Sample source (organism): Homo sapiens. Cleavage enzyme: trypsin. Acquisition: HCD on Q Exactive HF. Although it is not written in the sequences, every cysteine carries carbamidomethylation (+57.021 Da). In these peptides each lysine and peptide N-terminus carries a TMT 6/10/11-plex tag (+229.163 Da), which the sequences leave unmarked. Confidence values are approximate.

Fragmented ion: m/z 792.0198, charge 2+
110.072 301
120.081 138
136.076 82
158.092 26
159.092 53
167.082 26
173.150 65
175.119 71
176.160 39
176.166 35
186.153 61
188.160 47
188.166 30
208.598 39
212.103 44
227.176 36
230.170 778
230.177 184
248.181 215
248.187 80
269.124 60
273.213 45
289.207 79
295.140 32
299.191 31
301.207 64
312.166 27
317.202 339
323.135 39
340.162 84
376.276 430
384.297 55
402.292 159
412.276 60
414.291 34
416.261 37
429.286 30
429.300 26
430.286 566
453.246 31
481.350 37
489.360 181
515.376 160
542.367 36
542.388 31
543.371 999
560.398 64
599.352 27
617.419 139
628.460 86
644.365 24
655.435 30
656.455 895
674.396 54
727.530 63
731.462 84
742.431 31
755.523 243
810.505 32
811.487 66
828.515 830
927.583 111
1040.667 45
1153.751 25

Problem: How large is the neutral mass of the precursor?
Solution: 1582.025 Da, which is the difference m/z − 1.00728 multiplied by 2.

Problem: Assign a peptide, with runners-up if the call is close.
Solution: SLLLVPNGALK (99%)

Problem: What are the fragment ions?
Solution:
543.371,b3
656.455,b4
828.515,y6
230.170,cleaved tag
430.286,b2
376.276,y1
317.202,b1
755.523,b5
489.360,y2
515.376,a3
402.292,a2
617.419,y4
927.583,y7
628.460,a4
731.462,y5
340.162,PNGA internal
289.207,a1
811.487,y6-NH3
560.398,y3
727.530,a5
269.124,PNG internal
412.276,b2-H2O
1040.667,y8
212.103,PN internal
227.176,LL internal
542.388,y3-H2O
453.246,PNGAL internal
1153.751,y9

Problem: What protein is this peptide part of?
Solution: COMM domain-containing protein 7 (COMMD7, Q86VX2), residues 74 to 84.